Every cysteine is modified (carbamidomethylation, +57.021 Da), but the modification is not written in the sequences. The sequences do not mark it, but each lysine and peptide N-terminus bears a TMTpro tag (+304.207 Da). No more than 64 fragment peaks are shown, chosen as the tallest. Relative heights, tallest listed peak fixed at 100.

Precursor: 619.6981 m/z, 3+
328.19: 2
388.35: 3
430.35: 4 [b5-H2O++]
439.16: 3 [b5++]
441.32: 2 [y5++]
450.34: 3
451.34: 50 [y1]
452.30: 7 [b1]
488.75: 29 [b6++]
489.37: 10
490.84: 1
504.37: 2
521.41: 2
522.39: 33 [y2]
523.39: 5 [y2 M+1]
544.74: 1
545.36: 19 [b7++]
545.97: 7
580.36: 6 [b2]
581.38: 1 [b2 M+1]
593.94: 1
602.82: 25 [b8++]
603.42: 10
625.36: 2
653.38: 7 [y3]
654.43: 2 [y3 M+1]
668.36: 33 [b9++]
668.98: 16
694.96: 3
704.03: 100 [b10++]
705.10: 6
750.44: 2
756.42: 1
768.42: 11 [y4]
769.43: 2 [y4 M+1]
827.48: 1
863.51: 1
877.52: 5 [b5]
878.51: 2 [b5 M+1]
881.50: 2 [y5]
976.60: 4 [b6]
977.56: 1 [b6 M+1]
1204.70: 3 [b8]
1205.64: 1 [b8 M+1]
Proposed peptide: FQPSLVLDMAK (0.99)
Monoisotopic mass: 1856.0727 Da
Precursor error: -0.1 ppm
Matched intensity: 83%
Backbone bonds with an ion: 8 of 10
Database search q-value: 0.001
Species: Homo sapiens
Peptide ends: one end was not made by the enzyme

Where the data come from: Sample source (organism): Homo sapiens. Sample conditions: material: retina (macular punch inferior to fovea); mixed in multiplex: post-mortem interval 12 h and 18 h, 7 donors; fraction: high pH fraction 33% acetonitrile. The digestion used trypsin. Fragmentation: CID; instrument: Orbitrap Eclipse. Fragment masses are of low resolution, good to about 0.5 m/z.